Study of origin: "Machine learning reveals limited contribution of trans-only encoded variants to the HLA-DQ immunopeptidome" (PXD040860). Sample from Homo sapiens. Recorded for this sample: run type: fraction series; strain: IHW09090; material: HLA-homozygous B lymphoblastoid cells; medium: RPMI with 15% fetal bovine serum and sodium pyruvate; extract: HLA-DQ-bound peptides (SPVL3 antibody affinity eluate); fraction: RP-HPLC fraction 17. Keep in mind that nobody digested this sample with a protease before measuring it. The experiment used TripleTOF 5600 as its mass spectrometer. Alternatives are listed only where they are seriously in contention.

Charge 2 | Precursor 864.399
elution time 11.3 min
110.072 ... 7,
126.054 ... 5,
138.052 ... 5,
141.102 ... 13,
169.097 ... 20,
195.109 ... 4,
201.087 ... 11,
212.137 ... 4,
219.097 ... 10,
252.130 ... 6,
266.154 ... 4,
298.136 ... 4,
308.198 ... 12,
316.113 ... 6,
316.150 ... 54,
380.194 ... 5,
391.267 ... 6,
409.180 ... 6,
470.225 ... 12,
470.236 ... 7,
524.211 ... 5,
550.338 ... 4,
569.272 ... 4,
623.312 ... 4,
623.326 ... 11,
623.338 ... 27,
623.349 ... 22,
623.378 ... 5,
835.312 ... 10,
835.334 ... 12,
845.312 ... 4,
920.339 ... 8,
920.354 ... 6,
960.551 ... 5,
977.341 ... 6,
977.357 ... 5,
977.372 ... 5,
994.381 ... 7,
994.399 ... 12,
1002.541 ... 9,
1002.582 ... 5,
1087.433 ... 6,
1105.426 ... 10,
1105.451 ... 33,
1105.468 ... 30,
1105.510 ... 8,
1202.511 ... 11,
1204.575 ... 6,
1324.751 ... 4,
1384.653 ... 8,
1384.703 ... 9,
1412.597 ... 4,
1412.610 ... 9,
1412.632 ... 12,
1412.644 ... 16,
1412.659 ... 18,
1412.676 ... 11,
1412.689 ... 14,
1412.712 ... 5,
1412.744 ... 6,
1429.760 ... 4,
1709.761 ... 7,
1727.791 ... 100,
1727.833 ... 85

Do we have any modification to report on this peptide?
Yes. Modification entry: cyclisation to pyroglutamate on the N-terminus.

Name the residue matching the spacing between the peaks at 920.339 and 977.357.
Gap: 57.018 | Match: glycine (G) | Residue mass: 57.021

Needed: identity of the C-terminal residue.
E (glutamate).

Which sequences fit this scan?
[Gln->pyro-Glu]-QPAEDSDHGGKPPLPAE
Chance of being right: 99%
Alternative assignments: none

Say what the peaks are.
{"219.10": "y2", "316.15": "y3", "623.34": "y6", "1002.54": "y10", "920.34": "b9", "977.36": "b10", "1105.45": "b11", "1202.51": "b12", "1412.64": "b14", "201.09": "y2-18", "298.14": "y3-18", "845.31": "b8-18", "1087.43": "b11-18", "252.13": "a3", "1384.65": "a14", "1727.79": "p", "308.20": "internal PPL", "316.11": "internal AED", "110.07": "imm H"}

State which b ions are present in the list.
b9, b10, b11, b12 and b14.

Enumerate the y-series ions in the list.
y2, y3, y6 and y10.

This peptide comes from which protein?
Solute carrier family 38 member 10 (SLC38A10, Q9HBR0), residues 641 to 657.